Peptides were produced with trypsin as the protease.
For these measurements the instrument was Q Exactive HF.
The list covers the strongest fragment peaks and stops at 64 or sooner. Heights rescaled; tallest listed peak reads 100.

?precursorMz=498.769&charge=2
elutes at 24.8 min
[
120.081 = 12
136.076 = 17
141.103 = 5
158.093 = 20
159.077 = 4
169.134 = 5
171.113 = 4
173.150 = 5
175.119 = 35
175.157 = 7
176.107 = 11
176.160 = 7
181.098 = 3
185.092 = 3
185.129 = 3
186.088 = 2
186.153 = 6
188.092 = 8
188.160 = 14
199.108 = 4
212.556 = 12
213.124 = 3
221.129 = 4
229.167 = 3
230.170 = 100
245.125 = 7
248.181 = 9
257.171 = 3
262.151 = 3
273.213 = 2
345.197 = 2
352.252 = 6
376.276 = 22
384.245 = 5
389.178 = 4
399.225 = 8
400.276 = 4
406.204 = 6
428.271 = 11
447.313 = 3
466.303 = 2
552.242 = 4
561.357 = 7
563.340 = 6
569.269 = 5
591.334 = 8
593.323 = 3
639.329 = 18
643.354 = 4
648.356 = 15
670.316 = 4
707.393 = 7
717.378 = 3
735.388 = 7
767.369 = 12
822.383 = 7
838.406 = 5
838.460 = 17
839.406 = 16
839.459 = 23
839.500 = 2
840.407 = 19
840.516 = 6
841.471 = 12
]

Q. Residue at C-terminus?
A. Arginine (R).

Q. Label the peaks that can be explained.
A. 175.119 y1 +R | 262.151 y2 +S | 406.204 y4 +GS | 569.269 y5 +Y | 670.316 y6 +T | 428.271 b2 +(tmt)-PT | 591.334 b3 +Y | 648.356 b4 +G | 735.388 b5 +S | 158.093 y1-NH3 | 245.125 y2-NH3 | 389.178 y4-NH3 | 552.242 y5-NH3 | 717.378 b5-H2O | 400.276 a2 | 563.340 a3 | 707.393 a5 | 136.076 Y immonium | 230.170 cleaved tag

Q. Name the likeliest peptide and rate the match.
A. (tmt)-PTYGSSR (secure)

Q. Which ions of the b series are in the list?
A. b2, b3, b4 and b5.

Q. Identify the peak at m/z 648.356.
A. m/z 648.356 is due to b4, that is, the first 4 residues (PTYG), charge 1+.

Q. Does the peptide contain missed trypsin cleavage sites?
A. None were missed.

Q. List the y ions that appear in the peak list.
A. y1, y2, y4, y5 and y6.